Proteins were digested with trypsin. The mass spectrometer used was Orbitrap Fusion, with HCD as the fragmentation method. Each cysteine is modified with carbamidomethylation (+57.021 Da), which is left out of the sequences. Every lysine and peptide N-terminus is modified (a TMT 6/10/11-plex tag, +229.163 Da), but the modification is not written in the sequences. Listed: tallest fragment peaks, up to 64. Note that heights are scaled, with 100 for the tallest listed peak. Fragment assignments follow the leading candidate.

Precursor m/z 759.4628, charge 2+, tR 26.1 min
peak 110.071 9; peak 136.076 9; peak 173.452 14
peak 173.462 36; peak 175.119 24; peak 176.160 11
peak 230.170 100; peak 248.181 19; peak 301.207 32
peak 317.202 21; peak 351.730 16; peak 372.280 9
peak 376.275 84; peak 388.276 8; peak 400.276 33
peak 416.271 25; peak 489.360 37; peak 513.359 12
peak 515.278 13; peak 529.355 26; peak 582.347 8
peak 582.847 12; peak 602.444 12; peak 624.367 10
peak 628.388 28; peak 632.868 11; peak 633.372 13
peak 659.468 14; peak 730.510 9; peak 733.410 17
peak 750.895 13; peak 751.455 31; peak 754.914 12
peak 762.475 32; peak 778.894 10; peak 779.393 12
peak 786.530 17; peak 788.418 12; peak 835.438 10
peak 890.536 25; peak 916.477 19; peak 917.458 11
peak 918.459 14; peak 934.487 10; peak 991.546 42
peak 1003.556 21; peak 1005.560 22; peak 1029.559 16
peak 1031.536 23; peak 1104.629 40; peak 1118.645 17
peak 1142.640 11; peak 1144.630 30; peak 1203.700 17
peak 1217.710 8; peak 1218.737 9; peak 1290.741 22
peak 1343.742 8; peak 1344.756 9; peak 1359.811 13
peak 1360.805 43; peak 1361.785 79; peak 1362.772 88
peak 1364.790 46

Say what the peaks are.
376.275: y(1)
489.360: y(2)
602.444: y(3)
659.468: y(4)
730.510: y(5)
890.536: y(6)
1005.560: y(7)
1118.645: y(8)
1217.710: y(9)
301.207: b(1)
400.276: b(2)
513.359: b(3)
628.388: b(4)
788.418: b(5)
916.477: b(7)
1029.559: b(8)
1142.640: b(9)
372.280: a(2)
230.170: tag ion

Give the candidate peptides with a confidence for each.
AVIDCAGILK
Confidence: almost certain
Another precursor seems to contribute: SVLGGDCLLK, 2+, precursor 760.45. Ions: b(2) 416.271, b(3) 529.355, y(4) 762.475, b(7) 918.459, y(7) 991.546, b(8) 1031.536, y(8) 1104.629, b(9) 1144.630, y(9) 1203.700